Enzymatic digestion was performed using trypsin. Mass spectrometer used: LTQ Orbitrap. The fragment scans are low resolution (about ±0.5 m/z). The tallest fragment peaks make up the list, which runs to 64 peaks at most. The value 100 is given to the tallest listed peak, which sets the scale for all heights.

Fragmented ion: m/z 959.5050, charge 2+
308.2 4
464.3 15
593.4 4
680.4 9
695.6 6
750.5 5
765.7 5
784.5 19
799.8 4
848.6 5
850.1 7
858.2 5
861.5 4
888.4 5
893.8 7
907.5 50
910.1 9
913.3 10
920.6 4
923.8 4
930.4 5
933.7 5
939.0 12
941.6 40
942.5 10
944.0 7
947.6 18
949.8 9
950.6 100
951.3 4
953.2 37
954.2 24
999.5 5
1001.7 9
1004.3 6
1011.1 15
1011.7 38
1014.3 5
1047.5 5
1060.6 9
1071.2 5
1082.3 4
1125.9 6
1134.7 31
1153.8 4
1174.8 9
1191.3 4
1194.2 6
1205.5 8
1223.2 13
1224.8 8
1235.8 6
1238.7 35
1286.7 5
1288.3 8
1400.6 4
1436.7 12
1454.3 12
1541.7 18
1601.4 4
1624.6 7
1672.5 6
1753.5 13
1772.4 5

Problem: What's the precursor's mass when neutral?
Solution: The expression (m/z − 1.00728) × 2 evaluates to 1916.995 Da.

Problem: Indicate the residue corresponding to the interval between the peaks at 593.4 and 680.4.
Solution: The two peaks differ by 87.0; this matches serine (S), residue mass 87.0.

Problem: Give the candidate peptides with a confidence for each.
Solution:
1. [+42.0106]-SLLSDLINLNLSESTEK | 98%

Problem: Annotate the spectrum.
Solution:
y4	464.3
y5	593.4
y6	680.4
b7	784.5
y8	907.5
parent-H2O^2	950.6
b9	1011.7
b10	1125.9
y10	1134.7
b11	1238.7
b13-H2O	1436.7
b14	1541.7